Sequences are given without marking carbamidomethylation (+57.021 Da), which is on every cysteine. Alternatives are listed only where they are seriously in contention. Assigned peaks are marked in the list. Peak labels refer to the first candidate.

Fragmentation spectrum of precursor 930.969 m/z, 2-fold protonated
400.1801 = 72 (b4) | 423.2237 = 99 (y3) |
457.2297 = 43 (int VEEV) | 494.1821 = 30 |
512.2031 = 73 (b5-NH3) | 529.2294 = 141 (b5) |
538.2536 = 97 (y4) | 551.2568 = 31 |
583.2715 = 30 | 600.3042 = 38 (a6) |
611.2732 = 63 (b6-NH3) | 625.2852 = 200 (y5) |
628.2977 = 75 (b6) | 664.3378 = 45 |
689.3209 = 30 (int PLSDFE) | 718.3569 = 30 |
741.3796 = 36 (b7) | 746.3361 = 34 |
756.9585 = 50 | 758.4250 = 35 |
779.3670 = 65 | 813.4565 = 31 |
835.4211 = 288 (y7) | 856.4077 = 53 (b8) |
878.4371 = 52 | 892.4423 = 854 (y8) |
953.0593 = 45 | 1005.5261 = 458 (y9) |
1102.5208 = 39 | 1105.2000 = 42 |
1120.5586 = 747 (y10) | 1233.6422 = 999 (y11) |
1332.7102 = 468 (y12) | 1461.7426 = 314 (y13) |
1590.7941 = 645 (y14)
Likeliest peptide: NGVEEVLDLGPLSDFEK
P(correct): 99%
Modified residues: none | Chemical formula: C82H129N19O30 | Calculated monoisotopic mass: 1859.9153 Da | Explained intensity: 91% | Residues whose order the peaks leave open: N1-V3, P11-L12, F15-K17

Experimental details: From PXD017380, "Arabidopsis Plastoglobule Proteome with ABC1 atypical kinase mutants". Taxonomy: Arabidopsis thaliana. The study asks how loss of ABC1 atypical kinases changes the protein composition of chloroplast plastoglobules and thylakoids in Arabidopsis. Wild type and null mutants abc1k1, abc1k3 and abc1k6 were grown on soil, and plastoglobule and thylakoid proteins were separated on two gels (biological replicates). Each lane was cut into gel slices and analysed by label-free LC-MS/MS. Sample details: strain: Col-0; time: 2.5 weeks growth; medium: soil, 16 hour photoperiod. The proteins were cleaved with trypsin. Recorded on Q Exactive.